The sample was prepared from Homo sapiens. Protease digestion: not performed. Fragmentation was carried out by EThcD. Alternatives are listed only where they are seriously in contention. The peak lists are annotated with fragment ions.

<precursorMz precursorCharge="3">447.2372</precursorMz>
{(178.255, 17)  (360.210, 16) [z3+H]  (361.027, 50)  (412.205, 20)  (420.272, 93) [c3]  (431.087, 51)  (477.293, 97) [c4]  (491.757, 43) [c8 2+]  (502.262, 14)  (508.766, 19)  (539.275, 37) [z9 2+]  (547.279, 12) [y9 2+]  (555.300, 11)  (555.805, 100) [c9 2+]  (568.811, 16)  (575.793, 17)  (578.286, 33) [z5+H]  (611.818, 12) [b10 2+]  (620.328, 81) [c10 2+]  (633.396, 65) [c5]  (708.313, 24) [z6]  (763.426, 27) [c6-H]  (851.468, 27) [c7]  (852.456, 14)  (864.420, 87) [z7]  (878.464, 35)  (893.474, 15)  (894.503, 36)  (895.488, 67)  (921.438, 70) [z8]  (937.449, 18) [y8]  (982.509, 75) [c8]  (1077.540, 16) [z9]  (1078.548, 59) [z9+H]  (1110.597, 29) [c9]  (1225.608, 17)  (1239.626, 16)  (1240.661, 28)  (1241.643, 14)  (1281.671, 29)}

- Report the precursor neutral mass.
  It is 1338.690 Da, since (m/z − 1.00728) × 3 gives that value.

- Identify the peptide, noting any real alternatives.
  VFRGRMSMKEV
Match confidence: near certain, 99%